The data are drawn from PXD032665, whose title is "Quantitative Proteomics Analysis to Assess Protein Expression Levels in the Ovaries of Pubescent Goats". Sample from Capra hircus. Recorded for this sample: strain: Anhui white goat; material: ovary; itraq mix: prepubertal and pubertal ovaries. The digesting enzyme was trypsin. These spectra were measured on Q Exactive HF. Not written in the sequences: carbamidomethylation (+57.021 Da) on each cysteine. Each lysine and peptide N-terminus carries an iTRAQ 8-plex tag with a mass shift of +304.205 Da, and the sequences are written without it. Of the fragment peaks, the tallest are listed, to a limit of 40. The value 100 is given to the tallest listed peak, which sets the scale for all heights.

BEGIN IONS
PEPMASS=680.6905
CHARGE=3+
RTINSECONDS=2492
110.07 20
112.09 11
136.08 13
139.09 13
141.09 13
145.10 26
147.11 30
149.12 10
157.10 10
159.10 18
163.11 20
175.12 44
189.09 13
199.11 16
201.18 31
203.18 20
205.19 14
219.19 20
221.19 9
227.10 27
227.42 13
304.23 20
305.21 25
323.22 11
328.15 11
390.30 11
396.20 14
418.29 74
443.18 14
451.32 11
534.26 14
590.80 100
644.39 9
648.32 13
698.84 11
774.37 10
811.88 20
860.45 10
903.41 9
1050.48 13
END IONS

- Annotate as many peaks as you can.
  {"y(1) +R": 175.12, "y(6)²⁺": 396.20, "y(8)²⁺ +FE": 534.26, "y(9)²⁺ +L": 590.80, "y(10)²⁺ +N(deam)": 648.32, "y(11)²⁺ +T": 698.84, "y(13)²⁺ +PE": 811.88, "b(1) +L": 418.29, "b(3) +PE": 644.39, "b(5) +TN(deam)": 860.45, "y(6)-NH3": 774.37, "y(7)-NH3": 903.41, "y(8)-NH3": 1050.48, "a(1)": 390.30, "int PE-CO": 199.11, "int PE": 227.10, "int PETN(deam)": 443.18, "Imm-R-NH3": 112.09}

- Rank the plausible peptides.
  LPETN(deam)LFETEETRR - 0.99